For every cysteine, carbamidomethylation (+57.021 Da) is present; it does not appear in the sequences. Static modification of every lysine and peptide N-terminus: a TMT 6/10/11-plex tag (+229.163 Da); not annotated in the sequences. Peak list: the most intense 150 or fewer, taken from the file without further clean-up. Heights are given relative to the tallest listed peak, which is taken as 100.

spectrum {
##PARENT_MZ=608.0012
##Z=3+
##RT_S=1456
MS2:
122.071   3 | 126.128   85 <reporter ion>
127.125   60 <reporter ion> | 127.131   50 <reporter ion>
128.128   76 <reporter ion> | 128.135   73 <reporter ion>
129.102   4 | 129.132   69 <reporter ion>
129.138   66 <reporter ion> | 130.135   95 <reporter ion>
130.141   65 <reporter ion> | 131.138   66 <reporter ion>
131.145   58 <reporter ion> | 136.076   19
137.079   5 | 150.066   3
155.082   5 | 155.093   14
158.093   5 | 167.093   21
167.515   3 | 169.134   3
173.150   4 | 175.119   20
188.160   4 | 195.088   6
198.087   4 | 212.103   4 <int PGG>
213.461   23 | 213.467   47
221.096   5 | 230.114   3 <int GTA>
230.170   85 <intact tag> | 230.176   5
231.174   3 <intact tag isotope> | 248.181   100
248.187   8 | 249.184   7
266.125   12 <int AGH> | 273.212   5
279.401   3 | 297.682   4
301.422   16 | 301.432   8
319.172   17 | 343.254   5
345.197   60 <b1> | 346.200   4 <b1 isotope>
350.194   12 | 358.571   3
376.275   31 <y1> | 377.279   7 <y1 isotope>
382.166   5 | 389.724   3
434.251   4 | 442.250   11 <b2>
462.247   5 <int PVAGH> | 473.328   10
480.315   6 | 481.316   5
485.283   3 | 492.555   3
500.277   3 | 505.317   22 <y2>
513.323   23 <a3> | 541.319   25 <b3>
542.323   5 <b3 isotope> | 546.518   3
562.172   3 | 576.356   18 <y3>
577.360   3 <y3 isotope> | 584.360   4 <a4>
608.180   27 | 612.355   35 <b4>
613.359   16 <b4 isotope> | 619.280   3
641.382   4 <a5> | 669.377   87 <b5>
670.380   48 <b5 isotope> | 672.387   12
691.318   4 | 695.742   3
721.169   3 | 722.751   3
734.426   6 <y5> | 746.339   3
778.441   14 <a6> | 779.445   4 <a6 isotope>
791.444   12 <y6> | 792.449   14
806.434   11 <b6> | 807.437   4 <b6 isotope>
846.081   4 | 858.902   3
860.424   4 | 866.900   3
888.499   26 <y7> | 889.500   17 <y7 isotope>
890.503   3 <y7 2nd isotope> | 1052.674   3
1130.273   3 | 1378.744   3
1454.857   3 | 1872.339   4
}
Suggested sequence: DPVAGHQPGGTAEK
Est. probability: 99%
Molecular formula: C73[13C]8H130N20[15N]2O25
Theoretical neutral mass: 1820.9787 Da
Backbone bonds with an ion: 12 of 13
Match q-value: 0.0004
Species: Mus musculus

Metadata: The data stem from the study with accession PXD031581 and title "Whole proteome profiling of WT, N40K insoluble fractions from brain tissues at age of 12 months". In terms of species, the sample is from Mus musculus. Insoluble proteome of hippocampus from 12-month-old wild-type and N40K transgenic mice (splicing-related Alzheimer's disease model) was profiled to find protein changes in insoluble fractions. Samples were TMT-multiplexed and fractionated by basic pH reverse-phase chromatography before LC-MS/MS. Hippocampus extracted with RIPA; insoluble pellet in 8 M urea/2% SDS, in-gel digestion, TMT labeling, basic pH RP-HPLC into 80 fractions, 2.5 h C18 nanoLC gradient, Q Exactive HF data-dependent MS/MS. The proteins underwent trypsin digestion. Acquisition: HCD on Q Exactive HF.